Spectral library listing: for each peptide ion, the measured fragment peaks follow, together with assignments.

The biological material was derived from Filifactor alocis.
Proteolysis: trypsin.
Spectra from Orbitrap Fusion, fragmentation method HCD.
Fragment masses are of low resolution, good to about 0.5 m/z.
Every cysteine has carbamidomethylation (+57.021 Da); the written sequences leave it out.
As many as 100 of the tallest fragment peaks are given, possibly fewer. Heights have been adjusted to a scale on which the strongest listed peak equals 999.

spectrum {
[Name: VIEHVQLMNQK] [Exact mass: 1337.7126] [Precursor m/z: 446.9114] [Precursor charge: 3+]
                M/Z  relative abundance               label
              147.0                 246                  y1
              149.0                 275
              149.9                  97
              185.1                 999                  a2
              186.1                 185
              209.1                 188
              213.2                  95                  b2
              221.0                 163
              227.0                 116
              244.2                 480
              249.0                 183
              258.1                 149              y2-NH3
              267.1                 309
              275.2                 190                  y2
              341.0                 479
              341.9                 822
              343.0                 634
              344.2                  93
              348.2                 153
              355.1                 127
              360.0                 633
              360.9                 513
              362.7                 125
              366.2                 160
              372.3                 171
              373.4                  99
              380.2                 282
              387.0                 818
              389.0                 374                  y3
              395.9                 114
              397.0                  96
              407.1                 260
              409.6                 102
              416.2                 233
              418.8                 131
              421.7                 142
              430.2                 104
              432.1                 156
              435.8                  96
              437.2                 116
              451.2                 118                  a4
              452.3                  97
              460.6                 135
              461.5                 145
              462.2                 139
              465.2                 150
              466.8                 133            b8-H2O++
              470.0                 168
              470.7                 917
              477.2                 212
              479.2                 158                  b4
              482.2                 119
              483.1                 166
              487.1                 264
              488.0                  99
              496.0                 119
              499.4                 824                y8++
              503.0                 115
              506.1                 160
              514.8                 376
              520.2                 349                  y4
              522.6                 105
              523.5                 139
              533.4                 525
              534.3                 274
              537.4                 120
              554.7                 276
              564.0                 143                y9++
              564.9                  97
              589.6                 116
              591.1                 108
              596.3                 242
              607.4                 101
              608.3                 163
              620.4                 350               y10++
              628.2                 122
              633.4                 220
              642.8                 237
              643.6                 101
              647.3                  95
              658.2                  93
              680.1                 541
              681.3                 199
              706.3                 130                  b6
              707.2                  93
              720.4                 103
              729.5                 108
              744.4                 312
              761.4                 262                  y6
              762.3                 118          y6 isotope
              768.8                  97
              843.4                  99
              851.3                  96
              852.6                  94
              860.4                 279                  y7
              861.2                 143          y7 isotope
              958.4                 113
              961.0                 100
             1082.8                 105
             1318.4                 116
}
Est. probability: 99%

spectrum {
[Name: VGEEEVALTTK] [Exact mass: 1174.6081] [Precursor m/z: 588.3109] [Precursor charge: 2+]
                M/Z  relative abundance               label
              147.1                  91                  y1
              157.1                 481                  b2
              159.0                  69
              187.0                 283
              189.1                  40
              197.1                  44
              199.2                  61
              200.1                  37
              201.1                  40
              213.0                  71
              216.0                  71
              227.0                  43
              231.1                  89              y2-NH3
              241.0                 131
              244.1                  43
              248.1                 145                  y2
              249.9                  38
              258.1                  59                  a3
              259.0                 127
              260.1                  43
              264.2                  37
              286.1                 187                  b3
              288.3                  38
              300.2                  60
              311.1                 101
              312.1                 105
              316.1                 122
              340.0                  57
              341.0                  40
              349.2                 388                  y3
              350.0                  43
              352.2                  46
              358.2                  65
              369.3                  46
              370.0                  61
              375.1                  48
              388.1                  36
              397.3                  47
              411.2                  44
              415.0                  94                  b4
              428.9                  47
              430.6                  49
              441.3                  40
              442.3                  40
              444.3                  42
              459.3                  41
              462.2                 251                  y4
              463.4                  41
              468.3                  38
              469.2                  43
              490.3                  90
              491.1                  62
              498.3                  40
              501.1                  63
              510.2                  49
              516.1                  40
              526.2                  59              b5-H2O
              527.3                  52
              530.3                  37
              533.3                 500                  y5
              534.3                 130          y5 isotope
              540.1                  36
              544.2                  64                  b5
              545.0                  52
              570.4                  49
              579.1                 121          prec-H2O++
              580.1                  44
              597.3                  36
              615.3                  64
              626.4                  39
              632.4                 463                  y6
              633.4                 102          y6 isotope
              643.3                  41                  b6
              653.2                  39
              654.4                  61
              671.4                  48
              673.4                  36
              681.2                  40
              700.3                  55
              714.3                  58                  b7
              726.6                  42
              743.2                  44
              761.4                 586                  y7
              762.4                 144          y7 isotope
              816.4                  43
              817.4                  61
              872.3                  71
              890.4                 550                  y8
              891.3                 247          y8 isotope
              931.5                 131
             1001.4                  74
             1002.4                  37
             1019.4                 265                  y9
             1020.3                 126          y9 isotope
             1058.5                  72             y10-H2O
             1059.4                  99             y10-NH3
             1070.3                  77
             1071.4                  53
             1076.4                 999                 y10
             1077.5                 434         y10 isotope
}
Est. probability: 99%

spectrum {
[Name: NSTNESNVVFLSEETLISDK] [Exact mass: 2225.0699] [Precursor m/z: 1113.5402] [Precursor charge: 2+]
                M/Z  relative abundance               label
              147.2                 138                  y1
              185.1                 136
              197.1                 165
              202.0                 135                  b2
              244.0                 136              y2-H2O
              268.1                 130
              285.1                 203              b3-H2O
              294.2                 168
              341.3                 123
              349.2                 501                  y3
              384.1                 169
              409.9                 113
              417.2                 135                  b4
              462.3                 330                  y4
              483.4                 121
              485.2                 147
              513.3                 117
              521.3                 146
              544.2                 149
              546.2                 228                  b5
              568.3                 123
              575.2                 124                  y5
              596.2                 125
              597.2                 180
              614.3                 190
              629.2                 118
              676.4                 260                  y6
              696.2                 126
              712.3                 219
              715.3                 131
              716.7                 126
              724.4                 150
              737.3                 309
              738.2                 148
              743.2                 213
              780.9                 116
              787.3                 118              y7-H2O
              805.4                 114                  y7
              808.3                 128
              812.3                 136
              814.3                 147
              828.3                 127              b8-H2O
              829.3                 358              b8-NH3
              830.4                 121      b8-NH3 isotope
              846.2                 422                  b8
              850.4                 180
              851.4                 141
              861.4                 115
              877.3                 127
              909.4                 128
              911.2                 169
              913.5                 119
              917.9                 130
              927.0                 140
              928.4                 144              b9-NH3
              934.2                 173                  y8
              937.1                 133
              945.3                 146                  b9
              948.6                 126
              957.1                 114
              968.0                 118
              972.9                 155
              979.6                 117
              980.8                 157
              989.4                 136
              990.3                 225
              998.3                 149
             1004.0                 117
             1021.3                 832                  y9
             1022.5                 135
             1032.1                 139
             1035.4                 426
             1036.4                 356
             1083.2                 154
             1104.7                 303          prec-H2O++
             1120.1                 118
             1134.5                 520                 y10
             1135.5                 316         y10 isotope
             1136.5                 827
             1137.5                 573
             1235.5                 459
             1236.5                 208
             1281.5                 999                 y11
             1282.6                 795         y11 isotope
             1362.7                 115             y12-H2O
             1380.6                 974                 y12
             1381.6                 483         y12 isotope
             1382.5                 224
             1383.7                 149
             1398.2                 143
             1399.1                 162
             1479.7                 121                 y13
             1483.7                 131
             1484.7                 130
             1572.3                 121
             1593.6                 341                 y14
             1594.6                 152         y14 isotope
             1680.8                 131                 y15
             1681.8                 142         y15 isotope
             1771.8                 121
}
Est. probability: 99%

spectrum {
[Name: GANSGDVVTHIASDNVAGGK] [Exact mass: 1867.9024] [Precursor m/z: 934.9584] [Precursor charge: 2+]
                M/Z  relative abundance               label
              147.0                  30                  y1
              186.0                  28              y2-H2O
              204.1                  89                  y2
              243.1                  32
              261.1                 217                  y3
              332.2                 251                  y4
              333.2                  32
              374.0                  36
              400.9                 629
              401.6                 196
              419.1                  32
              439.1                  25
              467.1                  37
              474.2                  31                  a6
              485.0                  56              b6-NH3
              494.4                 999
              495.2                 126
              502.2                  54                  b6
              534.5                  35
              538.5                  35
              545.3                  93                  y6
              546.2                  50
              556.2                  27
              566.1                  26
              573.2                  28                  a7
              583.2                  38              b7-H2O
              584.2                  90              b7-NH3
              585.3                  52
              601.1                 107                  b7
              623.7                  43
              658.9                  37
              660.1                  43                  y7
              682.3                  39              b8-H2O
              683.2                  52              b8-NH3
              684.4                  82               y14++
              685.3                  37
              700.2                  51                  b8
              741.4                  30
              742.5                  25
              747.3                 101                  y8
              748.4                  48          y8 isotope
              770.1                  83
              783.3                  32              b9-H2O
              784.4                  34              b9-NH3
              801.5                  26
              802.9                  27
              813.8                  28
              814.7                  39
              818.3                 325                  y9
              819.3                  98          y9 isotope
              820.3                  27
              838.3                  35
              871.0                 104               y18++
              892.4                  31
              908.9                  33
              910.5                  32
              911.7                  27
              917.2                  87
              918.4                  45
              920.4                  59             b10-H2O
              921.5                  27     b10-H2O isotope
              925.7                  79
              926.5                 269
              927.5                  52
              931.4                 131                 y10
              932.4                  82         y10 isotope
              937.1                  92
              938.3                 121                 b10
              940.3                  27
             1024.6                  30
             1034.2                  30
             1051.3                 201                 b11
             1052.4                  85         b11 isotope
             1053.3                  25
             1068.3                 287                 y11
             1069.4                 142         y11 isotope
             1122.4                 107                 b12
             1123.4                  67         b12 isotope
             1151.3                  42
             1169.4                 376                 y12
             1170.4                 245         y12 isotope
             1171.5                  44
             1250.5                  28             y13-H2O
             1268.5                 137                 y13
             1269.6                 154
             1270.5                  24
             1324.6                  74                 b14
             1325.5                  46         b14 isotope
             1367.6                  52                 y14
             1368.8                  39         y14 isotope
             1439.5                  28
             1483.6                  28
             1537.6                  73                 b16
             1538.6                 103
             1539.6                  29
             1540.6                  30
             1541.6                  29
             1608.7                  55
             1609.6                  54
             1610.6                  26
}
Est. probability: 99%